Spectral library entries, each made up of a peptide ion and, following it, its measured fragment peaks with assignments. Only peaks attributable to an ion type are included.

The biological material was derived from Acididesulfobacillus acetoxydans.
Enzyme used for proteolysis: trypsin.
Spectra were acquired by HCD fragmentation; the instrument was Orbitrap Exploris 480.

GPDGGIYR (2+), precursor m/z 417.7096
127.087 51 a2
136.076 31 imm Y
155.082 23 b2
158.094 4 y1-NH3
175.120 33 y1
185.093 3 internal PD-CO
213.088 8 internal PD
252.101 3 b3-H2O
270.110 14 b3
321.160 5 y2-NH3
327.131 2 b4
338.183 13 y2
380.197 8 y7-H2O++
389.201 25 y7++
451.267 4 y3
508.291 16 y4
565.312 61 y5
662.332 8 y6-H2O
680.340 100 y6
Estimated probability: 99%

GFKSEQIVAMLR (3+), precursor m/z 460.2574
101.072 5 imm Q
120.081 21 imm F
175.120 17 y1
177.102 13 a2
189.089 4 internal SE-CO
203.086 2 internal AM
205.099 2 b2
217.083 7 internal SE
271.179 9 y2-NH3
288.204 11 y2
295.179 2 y5++
339.167 5 b6++
345.139 3 internal SEQ
402.216 5 b4-H2O
419.246 22 y3
490.283 100 y4
549.267 6 b5
589.353 63 y5
659.315 4 b6-H2O
660.303 8 b6-NH3
677.329 37 b6
702.434 10 y6
773.393 3 b7-NH3
790.412 18 b7
Estimated probability: 99%

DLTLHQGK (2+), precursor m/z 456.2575
110.072 22 imm H
129.103 15 y1-H2O
130.087 6 y1-NH3
147.114 11 y1
187.146 12 internal LT-CO
201.125 100 a2
204.135 8 y2
215.140 4 internal LT
223.156 6 internal LH-CO
229.119 21 b2
251.150 6 internal LH
266.126 9 internal HQ
291.672 4 y5++
312.155 7 b3-H2O
314.183 5 y3-H2O
315.167 8 y3-NH3
330.169 8 b3
332.196 12 y3
342.197 16 y6++
352.201 7 internal TLH
389.732 3 y7-H2O++
398.741 5 y7++
425.246 4 b4-H2O
447.250 5 precursor-H2O++
447.739 11 precursor-NH3++
451.243 6 y4-H2O
469.255 43 y4
480.257 7 internal TLHQ
582.340 20 y5
683.387 56 y6
Estimated probability: 90%

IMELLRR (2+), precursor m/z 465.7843
104.053 9 imm M
112.088 21 imm R-NH3
175.120 100 y1
217.138 91 a2
245.134 33 b2
261.093 7 internal ME
279.200 32 y4++
331.221 6 y2
343.723 13 y5++
374.175 21 b3
400.730 5 y6-NH3++
409.242 89 y6++
427.281 13 y3-NH3
444.307 9 y3
456.779 8 precursor-H2O++
457.270 18 precursor-NH3++
487.263 8 b4
512.322 10 internal ELLR
540.366 22 y4-NH3
557.392 16 y4
668.422 7 y5-H2O
669.409 87 y5-NH3
686.434 52 y5
756.448 37 b6
800.449 64 y6-NH3
817.475 39 y6
Estimated probability: 99%

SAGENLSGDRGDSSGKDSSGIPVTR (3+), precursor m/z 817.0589
131.082 23 a2
159.077 16 b2
175.121 14 y1
216.097 19 b3
442.154 14 b5-NH3
472.287 54 y4
642.395 22 y6
645.831 57 y13++
729.420 20 y7
809.920 22 y16++
811.056 47 precursor-H2O+++
811.387 100 precursor-NH3+++
895.929 25 y18++
931.486 61 y9
939.454 100 y19++
995.994 40 y20++
1053.014 36 y21++
1146.062 59 y23++
1159.516 19 b12
1390.609 14 b15
Estimated probability: 99%